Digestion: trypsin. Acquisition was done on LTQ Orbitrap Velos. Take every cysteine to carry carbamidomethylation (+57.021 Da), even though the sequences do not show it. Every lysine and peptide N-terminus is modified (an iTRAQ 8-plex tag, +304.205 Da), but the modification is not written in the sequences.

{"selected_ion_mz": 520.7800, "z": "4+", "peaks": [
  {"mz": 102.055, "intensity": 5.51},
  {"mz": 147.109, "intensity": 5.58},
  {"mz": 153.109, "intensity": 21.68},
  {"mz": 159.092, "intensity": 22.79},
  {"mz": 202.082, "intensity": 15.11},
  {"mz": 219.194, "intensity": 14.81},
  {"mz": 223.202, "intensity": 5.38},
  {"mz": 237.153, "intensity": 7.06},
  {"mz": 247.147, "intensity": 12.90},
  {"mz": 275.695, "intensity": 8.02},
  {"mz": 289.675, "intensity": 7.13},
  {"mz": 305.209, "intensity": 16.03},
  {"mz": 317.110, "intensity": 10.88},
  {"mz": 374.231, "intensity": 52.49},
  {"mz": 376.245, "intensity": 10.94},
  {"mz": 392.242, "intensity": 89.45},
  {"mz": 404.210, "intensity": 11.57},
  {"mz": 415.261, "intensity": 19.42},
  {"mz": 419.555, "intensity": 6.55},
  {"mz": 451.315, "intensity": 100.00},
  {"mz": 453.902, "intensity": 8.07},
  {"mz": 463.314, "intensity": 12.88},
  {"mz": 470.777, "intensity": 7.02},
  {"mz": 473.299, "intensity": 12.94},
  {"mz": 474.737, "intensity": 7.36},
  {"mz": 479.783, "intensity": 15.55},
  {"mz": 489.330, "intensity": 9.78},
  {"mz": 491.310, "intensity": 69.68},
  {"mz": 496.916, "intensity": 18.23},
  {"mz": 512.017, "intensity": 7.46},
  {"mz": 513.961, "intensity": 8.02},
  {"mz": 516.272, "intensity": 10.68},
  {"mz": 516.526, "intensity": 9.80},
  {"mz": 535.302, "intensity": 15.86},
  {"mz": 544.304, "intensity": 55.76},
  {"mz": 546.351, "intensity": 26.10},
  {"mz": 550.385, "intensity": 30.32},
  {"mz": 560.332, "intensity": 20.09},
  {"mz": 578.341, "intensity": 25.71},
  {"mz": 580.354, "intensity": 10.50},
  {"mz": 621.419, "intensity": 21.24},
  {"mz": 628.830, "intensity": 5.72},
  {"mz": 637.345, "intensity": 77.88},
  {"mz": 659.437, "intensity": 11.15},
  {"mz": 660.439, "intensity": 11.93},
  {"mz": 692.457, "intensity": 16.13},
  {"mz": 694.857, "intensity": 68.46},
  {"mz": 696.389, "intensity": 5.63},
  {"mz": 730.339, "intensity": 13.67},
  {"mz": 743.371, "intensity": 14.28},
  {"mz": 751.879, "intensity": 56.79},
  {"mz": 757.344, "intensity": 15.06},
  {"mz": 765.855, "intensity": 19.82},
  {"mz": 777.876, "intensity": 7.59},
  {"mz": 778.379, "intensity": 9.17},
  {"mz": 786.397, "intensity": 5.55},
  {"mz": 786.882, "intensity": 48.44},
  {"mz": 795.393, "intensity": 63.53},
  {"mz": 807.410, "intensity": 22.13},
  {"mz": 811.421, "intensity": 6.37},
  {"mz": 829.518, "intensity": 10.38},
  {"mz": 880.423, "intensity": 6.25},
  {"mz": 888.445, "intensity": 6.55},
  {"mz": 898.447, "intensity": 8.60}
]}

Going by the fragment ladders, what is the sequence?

With m/z 520.7800 and charge 4+, the precursor has a neutral mass of 2079.091 Da.

y series | from C-terminus | start H2O + H+ (19.018):
y1 451.315: +432.297 = K(+304.21)
y2 550.385: +99.070 = V
y3 621.419: +71.034 = A
y4 692.457: +71.038 = A
y5 829.518: +137.061 = H
Taking the last y ion from MH+ leaves 1250.58 = residues left unassigned

b series, reading in from the N-terminus, initial value a proton (1.007):
b1 392.242: +391.235 = S with the terminal +304.21
b2 491.310: +99.068 = V
b3 578.341: +87.031 = S
b5 807.410: +229.069 = maybe D + N; order not shown

The complement of y 829.518 lies 444.18 from b 807.410: residues left unassigned

Putting the steps together: SVS<229.069><444.18>HAAVK. This is not a full sequence.

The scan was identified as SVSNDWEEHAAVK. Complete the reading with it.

ND accounts for the 229.069 gap (calc. 229.070).
WEE accounts for the 444.18 gap (calc. 444.164).
Its calculated mass is 2079.085 Da, and the precursor gives 2079.091.

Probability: 99%
Labelled peaks: y1 at 451.315, y2 at 550.385, y2^2+ at 275.695, y3 at 621.419, y4 at 692.457, y5 at 829.518, y5^2+ at 415.261, y6^2+ at 479.783, y7^2+ at 544.304, y8^2+ at 637.345, y9^2+ at 694.857, y10^2+ at 751.879, y11^2+ at 795.393, b1 at 392.242, b2 at 491.310, b3 at 578.341, b5 at 807.410, b10^2+ at 730.339, b11^2+ at 765.855, y6-H2O^2+ at 470.777, y7-H2O^2+ at 535.302, y8-NH3^2+ at 628.830, y10-NH3^2+ at 743.371, y11-NH3^2+ at 786.882, b2-H2O at 473.299, b3-H2O at 560.332, b11-NH3^2+ at 757.344, a2 at 463.314, parent-H2O^4+ at 516.272, internal-SN at 202.082, internal-SND at 317.110, immonium E at 102.055, immonium W at 159.092, tag ion at 305.209, parent-H2O^4+ M+1 at 516.526